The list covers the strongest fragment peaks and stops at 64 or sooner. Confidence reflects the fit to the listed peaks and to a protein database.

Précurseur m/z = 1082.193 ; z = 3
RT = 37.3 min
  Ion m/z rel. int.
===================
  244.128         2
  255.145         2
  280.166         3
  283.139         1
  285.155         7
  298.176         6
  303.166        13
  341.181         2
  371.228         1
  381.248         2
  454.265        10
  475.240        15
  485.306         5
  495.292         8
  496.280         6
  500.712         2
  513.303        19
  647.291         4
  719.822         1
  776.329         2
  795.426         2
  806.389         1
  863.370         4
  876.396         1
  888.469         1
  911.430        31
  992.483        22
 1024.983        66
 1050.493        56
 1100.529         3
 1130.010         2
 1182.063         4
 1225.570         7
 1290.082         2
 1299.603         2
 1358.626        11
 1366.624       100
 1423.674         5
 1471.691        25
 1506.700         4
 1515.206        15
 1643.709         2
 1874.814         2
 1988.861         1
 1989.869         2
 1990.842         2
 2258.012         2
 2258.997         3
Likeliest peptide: SKSPIPGQSYLGTERPSSVSSVHSEGDYHR (strong, 90%)
Modified residues: none; Matched intensity: 53%; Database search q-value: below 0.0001
Peak labels: 475.240 y3 | 647.291 y5 | 776.329 y6 | 863.370 y7 | 500.712 y8(2+) | 1643.709 y15 | 1100.529 y20(2+) | 1182.063 y21(2+) | 1225.570 y22(2+) | 1366.624 y25(2+) | 1471.691 y27(2+) | 1515.206 y28(2+) | 303.166 b3 | 513.303 b5 | 795.426 b8 | 1506.700 y28-NH3(2+) | 285.155 b3-H2O | 495.292 b5-H2O | 496.280 b5-NH3 | 485.306 a5 | 280.166 internal SPI-H2O | 283.139 internal PGQ | 298.176 internal SPI

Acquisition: Sample source (organism): Mus musculus. The sample: material: nuclear extract; extract: GFP-trap immunoprecipitate. Protein cleavage by trypsin. Spectra from Q Exactive HF-X, fragmentation method HCD.